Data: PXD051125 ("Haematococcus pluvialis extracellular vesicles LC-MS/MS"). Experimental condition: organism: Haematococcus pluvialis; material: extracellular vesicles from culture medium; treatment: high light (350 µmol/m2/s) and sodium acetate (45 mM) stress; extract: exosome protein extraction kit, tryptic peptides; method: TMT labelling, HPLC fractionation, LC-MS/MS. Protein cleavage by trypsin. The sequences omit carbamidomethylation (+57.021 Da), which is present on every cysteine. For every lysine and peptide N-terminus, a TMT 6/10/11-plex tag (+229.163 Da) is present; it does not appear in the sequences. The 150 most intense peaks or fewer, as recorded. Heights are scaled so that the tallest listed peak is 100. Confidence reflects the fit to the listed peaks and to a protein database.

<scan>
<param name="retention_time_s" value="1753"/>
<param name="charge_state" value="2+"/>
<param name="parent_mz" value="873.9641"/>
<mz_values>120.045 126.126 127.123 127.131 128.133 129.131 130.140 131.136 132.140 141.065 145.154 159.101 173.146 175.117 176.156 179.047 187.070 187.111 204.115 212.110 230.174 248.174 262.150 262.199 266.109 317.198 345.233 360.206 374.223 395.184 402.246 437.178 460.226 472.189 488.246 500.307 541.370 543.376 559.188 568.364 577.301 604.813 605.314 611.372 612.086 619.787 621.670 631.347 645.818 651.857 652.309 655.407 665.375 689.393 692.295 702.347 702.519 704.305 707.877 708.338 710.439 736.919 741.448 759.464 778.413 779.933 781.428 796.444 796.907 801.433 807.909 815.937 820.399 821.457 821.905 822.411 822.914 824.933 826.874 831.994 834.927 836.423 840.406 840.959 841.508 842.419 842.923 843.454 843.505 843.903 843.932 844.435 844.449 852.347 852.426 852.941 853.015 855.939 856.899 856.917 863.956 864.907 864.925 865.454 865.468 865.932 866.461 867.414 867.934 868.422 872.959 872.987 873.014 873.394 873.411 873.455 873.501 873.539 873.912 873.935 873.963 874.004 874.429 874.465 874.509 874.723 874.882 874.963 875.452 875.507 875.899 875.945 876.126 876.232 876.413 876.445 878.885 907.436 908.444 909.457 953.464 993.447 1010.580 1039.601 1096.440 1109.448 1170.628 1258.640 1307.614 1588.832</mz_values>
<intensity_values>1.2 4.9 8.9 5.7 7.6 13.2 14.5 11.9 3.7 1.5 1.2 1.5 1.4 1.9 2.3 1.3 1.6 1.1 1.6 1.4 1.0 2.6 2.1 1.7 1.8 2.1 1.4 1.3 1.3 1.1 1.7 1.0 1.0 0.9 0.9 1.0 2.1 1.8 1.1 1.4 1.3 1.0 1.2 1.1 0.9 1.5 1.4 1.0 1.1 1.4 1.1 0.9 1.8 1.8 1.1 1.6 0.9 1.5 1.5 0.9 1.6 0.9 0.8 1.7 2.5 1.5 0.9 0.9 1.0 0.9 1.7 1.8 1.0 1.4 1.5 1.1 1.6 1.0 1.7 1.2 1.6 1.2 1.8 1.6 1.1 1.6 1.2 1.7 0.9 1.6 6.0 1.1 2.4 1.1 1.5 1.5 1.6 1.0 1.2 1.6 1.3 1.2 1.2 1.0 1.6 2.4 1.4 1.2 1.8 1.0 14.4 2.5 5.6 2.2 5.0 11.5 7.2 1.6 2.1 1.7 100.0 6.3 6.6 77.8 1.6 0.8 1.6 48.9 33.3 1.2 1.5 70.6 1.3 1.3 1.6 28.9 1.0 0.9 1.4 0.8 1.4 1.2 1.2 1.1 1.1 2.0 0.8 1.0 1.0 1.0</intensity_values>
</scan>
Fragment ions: 126.126 tag reporter; 127.123 tag reporter; 127.131 tag reporter; 128.133 tag reporter; 129.131 tag reporter; 130.140 tag reporter; 131.136 tag reporter; 175.117 y_1+; 262.150 y_2+; 568.364 b_3+; 655.407 b_4+; 702.347 y_13-NH3++; 708.338 y_6+; 841.508 b_6+; 865.454 prec-NH3++; 873.963 prec++; 874.465 prec++ 13C; 1039.601 b_8+; 1307.614 y_12+
Suggested sequence: PLQSSVPTGPYESR
Confidence: 40%
Also possible: nothing close
Neutral mass: 1745.914 Da